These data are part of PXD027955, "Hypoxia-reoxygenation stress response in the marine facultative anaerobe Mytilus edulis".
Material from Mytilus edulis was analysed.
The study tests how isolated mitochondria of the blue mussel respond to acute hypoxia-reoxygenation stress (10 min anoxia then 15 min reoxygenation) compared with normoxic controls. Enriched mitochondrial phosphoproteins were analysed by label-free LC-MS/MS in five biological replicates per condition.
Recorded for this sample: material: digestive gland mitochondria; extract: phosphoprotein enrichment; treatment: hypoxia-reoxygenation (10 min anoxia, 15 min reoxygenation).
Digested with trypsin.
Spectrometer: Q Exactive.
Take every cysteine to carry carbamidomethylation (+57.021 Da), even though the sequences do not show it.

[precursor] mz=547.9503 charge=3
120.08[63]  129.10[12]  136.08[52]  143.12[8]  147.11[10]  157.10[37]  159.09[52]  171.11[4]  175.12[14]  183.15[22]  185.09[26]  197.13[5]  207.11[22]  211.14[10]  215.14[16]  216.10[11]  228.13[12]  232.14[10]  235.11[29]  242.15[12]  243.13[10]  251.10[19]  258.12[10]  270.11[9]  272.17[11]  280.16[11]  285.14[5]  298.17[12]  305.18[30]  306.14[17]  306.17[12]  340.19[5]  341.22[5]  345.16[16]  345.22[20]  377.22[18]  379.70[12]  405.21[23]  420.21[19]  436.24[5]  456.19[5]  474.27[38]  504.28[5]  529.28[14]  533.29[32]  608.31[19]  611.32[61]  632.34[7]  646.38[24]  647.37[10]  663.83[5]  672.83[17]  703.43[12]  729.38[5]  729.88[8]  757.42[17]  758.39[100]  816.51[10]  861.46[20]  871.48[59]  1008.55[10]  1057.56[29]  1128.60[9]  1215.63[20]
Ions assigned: 175.12: y(1) +R; 232.14: y(2) +G; 345.22: y(3) +I; 474.27: y(4) +E; 611.32: y(5) +H; 306.17: y(5)^2; 758.39: y(6) +F; 379.70: y(6)^2; 871.48: y(7) +L; 436.24: y(7)^2; 1057.56: y(8) +W; 529.28: y(8)^2; 1128.60: y(9) +A; 1215.63: y(10) +S; 608.31: y(10)^2; 672.83: y(11)^2 +E; 729.38: y(12)^2 +L; 185.09: b(2) +SP; 298.17: b(3) +L; 663.83: y(11)-H2O^2; 280.16: b(3)-H2O; 157.10: a(2); 143.12: internal-IG-CO; 171.11: internal-IG; 183.15: internal-PL-CO; 211.14: internal-PL; 215.14: internal-LE-CO; 243.13: internal-LE; 258.12: internal-AW; 285.14: internal-FH; 340.19: internal-PLE; 345.16: internal-SAW; 120.08: F immonium; 159.09: W immonium; 729.88: y(12)^2 isotope
Interpretation: SPLESAWLFHEIGR (prob. 99%)
Modified residues: none | Precursor error: -1.2 ppm | Backbone bonds with an ion: 12 of 13 | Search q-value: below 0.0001 | Residues whose order the peaks leave open: S1-P2